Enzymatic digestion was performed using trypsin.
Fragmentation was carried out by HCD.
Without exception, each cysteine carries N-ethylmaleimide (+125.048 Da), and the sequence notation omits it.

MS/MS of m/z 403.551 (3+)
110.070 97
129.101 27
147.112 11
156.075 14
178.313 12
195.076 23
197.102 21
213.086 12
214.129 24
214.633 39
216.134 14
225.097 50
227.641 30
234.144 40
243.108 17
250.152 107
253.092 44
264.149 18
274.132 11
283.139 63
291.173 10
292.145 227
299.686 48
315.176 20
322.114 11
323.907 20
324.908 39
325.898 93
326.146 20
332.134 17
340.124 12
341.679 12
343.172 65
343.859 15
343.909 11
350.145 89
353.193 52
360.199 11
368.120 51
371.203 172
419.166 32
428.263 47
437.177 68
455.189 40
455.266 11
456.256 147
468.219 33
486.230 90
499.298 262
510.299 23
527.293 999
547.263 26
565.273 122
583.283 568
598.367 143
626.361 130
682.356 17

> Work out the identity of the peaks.
527.293: b5, 583.283: y5, 499.298: a5, 292.145: y5 2+, 371.203: y3, 456.256: b4, 598.367: a6, 626.361: b6, 565.273: y5-H2O, 110.070: imm(H), 486.230: y4, 350.145: internal-PDH, 437.177: internal-PDHS, 343.172: b3, 283.139: y5-H2O 2+, 353.193: y3-H2O, 225.097: internal-HS, 428.263: a4, 253.092: internal-DH, 234.144: y2, 468.219: y4-H2O, 129.101: y1-H2O, 214.129: b2, 197.102: b2-NH3, 315.176: a3, 326.146: b3-NH3, 264.149: b5 2+, 682.356: y6, 216.134: y2-H2O, 341.679: y6 2+, 213.086: internal-PD, 340.124: internal-DHS, 147.112: y1, 322.114: internal-DHS-H2O

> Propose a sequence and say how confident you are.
{"GRELAVPDHSK": "99%"}

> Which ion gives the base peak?
m/z 527.293 is assigned as b5, that is, the first 5 residues (GRELA), charge 1+.

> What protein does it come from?
BY PROTMAP: gi|342319919|gb|EGU11864.1| Pre-mRNA-processing ATP-dependent RNA helicase PRP5 [Rhodotorula glutinis ATCC 204091] (FGENESH: predicted gene_2.226, A0A0K3CDE0, Rhodotorula toruloides), residues 517 to 527 (other genes whose proteins hold it: 3).

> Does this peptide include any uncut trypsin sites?
The number of missed sites is 1: after R2.